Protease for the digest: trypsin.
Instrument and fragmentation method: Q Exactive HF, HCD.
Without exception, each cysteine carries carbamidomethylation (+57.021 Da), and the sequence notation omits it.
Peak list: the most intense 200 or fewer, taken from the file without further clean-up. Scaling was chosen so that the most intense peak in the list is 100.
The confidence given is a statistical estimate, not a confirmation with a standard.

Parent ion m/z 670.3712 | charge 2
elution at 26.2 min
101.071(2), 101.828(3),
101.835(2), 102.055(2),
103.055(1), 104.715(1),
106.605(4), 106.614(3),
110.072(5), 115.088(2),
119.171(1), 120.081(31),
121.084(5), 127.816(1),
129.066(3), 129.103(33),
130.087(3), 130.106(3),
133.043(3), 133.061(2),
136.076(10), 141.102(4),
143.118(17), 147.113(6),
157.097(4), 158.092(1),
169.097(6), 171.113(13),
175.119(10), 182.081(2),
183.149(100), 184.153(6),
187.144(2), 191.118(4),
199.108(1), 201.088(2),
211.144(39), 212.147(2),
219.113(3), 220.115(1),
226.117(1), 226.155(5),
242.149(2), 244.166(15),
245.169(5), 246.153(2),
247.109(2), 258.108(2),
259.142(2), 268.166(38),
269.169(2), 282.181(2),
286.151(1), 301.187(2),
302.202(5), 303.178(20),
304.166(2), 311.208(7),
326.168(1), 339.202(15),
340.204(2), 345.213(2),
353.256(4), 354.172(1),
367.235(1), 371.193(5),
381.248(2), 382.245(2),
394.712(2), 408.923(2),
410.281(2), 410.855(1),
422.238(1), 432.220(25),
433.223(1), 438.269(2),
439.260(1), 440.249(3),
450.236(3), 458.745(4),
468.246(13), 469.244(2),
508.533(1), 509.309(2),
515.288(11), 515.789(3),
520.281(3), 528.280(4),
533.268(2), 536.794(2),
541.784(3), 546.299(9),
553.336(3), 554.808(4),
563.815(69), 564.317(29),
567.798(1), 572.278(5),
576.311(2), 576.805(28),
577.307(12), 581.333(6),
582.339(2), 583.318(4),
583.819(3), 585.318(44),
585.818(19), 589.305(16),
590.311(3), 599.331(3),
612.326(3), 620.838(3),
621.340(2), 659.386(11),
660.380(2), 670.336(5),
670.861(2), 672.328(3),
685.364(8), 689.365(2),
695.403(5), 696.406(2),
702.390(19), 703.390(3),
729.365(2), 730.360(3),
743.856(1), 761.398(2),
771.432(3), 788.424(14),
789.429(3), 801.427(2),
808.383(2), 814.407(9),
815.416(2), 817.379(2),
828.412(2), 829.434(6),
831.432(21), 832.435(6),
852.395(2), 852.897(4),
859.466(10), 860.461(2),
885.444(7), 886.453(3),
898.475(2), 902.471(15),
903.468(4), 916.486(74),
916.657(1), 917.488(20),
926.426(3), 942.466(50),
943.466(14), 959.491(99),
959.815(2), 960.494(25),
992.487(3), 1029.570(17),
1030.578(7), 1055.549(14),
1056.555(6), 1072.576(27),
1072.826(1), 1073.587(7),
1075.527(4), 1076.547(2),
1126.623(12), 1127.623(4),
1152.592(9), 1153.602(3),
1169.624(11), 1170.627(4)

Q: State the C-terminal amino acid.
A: Arginine, symbol R.

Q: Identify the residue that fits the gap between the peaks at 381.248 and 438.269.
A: The interval measures 57.021 and matches glycine (G), residue mass 57.021.

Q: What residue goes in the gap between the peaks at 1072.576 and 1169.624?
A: The gap amounts to 97.048; the matching residue is proline (P) at residue mass 97.053.

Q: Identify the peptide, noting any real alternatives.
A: {"VAPLGAELR(cit)EGAR": "90%"}

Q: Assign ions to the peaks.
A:
int(PL-CO) 183.149
y9 959.491
y9-NH3 942.466
y11++ 585.318
int(PL) 211.144
b3 268.166
y11-NH3++ 576.805
y10 1072.576
y9 M+1 960.494
y4 432.220
y7 831.432
y3 303.178
y11++ M+1 585.818
y6 702.390
a2 143.118
y5 589.305
int(APLG) 339.202
y8 902.471
y9-NH3 M+1 943.466
y10-NH3 1055.549
b2 171.113
int(PLGAE) 468.246
y11-NH3++ M+1 577.307
y11 1169.624
y1 175.119
y11-NH3 1152.592
y7-NH3 814.407
y6-NH3 685.364
y8-NH3 885.444
y10 M+1 1073.587
int(PL-CO) M+1 184.153
y10-NH3 M+1 1056.555
y7 M+1 832.435
int(AP) 169.097
int(PLGAEL) 581.333
y5-NH3 572.278
int(LGAE) 371.193
y8 M+1 903.468
y11 M+1 1170.627
int(AP-CO) 141.102
a4 353.256
y10-NH3++ 528.280
b12++ 583.318
y12-NH3++ 612.326
y12++ 620.838
int(GA) 129.066
y5 M+1 590.311
y11-NH3 M+1 1153.602
b12++ M+1 583.819
y6 M+1 703.390
y8-NH3 M+1 886.453
b5 438.269
y11-H2O++ 576.311
b6 509.309
int(APL) 282.181
y10++ 536.794
int(LGA) 242.149
b3 M+1 269.169
y2 246.153
int(GAE) 258.108
int(APLG) M+1 340.204
b4 381.248
int(PL) M+1 212.147
int(AE) 201.088
int(GA-CO) 101.071
y7-NH3 M+1 815.416
imm E 102.055
int(PLGAEL) M+1 582.339
y12++ M+1 621.340
y1-NH3 158.092
y3-NH3 286.151
y4 M+1 433.223

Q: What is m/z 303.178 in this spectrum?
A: At m/z 303.178: y3, corresponding to the last 3 residues (GAR), charge 1+.

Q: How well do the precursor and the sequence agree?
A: Expected m/z 670.3701; deviation +1.7 ppm.

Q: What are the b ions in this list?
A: b2, b3, b4, b5, b6 and b12.

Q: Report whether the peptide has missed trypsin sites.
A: No site was missed.